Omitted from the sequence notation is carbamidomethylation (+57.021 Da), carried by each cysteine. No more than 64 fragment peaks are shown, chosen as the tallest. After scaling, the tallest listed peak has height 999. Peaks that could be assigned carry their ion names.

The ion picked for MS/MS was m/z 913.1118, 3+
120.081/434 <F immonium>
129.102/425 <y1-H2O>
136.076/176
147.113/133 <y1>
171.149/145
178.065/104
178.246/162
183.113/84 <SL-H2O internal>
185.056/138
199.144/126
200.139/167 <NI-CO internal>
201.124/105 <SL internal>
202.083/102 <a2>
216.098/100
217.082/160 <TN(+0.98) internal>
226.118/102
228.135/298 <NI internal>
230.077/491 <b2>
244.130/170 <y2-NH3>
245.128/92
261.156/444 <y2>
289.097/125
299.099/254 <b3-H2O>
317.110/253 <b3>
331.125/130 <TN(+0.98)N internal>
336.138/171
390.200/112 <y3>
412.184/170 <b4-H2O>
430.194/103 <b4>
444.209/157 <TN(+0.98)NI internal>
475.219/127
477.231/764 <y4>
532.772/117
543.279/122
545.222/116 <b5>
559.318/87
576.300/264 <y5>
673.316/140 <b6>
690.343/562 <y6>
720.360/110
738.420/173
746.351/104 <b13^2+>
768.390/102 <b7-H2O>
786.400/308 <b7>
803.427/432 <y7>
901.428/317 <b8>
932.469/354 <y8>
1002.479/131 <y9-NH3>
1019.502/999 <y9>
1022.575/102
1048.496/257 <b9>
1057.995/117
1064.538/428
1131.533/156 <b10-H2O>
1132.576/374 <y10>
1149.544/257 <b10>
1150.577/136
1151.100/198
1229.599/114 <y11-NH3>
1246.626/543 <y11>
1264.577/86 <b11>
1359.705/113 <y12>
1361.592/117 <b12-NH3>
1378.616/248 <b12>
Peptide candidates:
* DNSLDKIDFTN(+0.98)NINLSEINVSENK [moderate, 80%]
* DNSLDKIDFTNN(+0.98)INLSEINVSENK [very weak, 20%]
Precursor neutral mass: 2736.314 Da

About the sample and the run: organism=Prevotella intermedia ATCC 25611 = DSM 20706. Peptides were produced with trypsin as the protease. Mass spectrometer used: Orbitrap Fusion Lumos.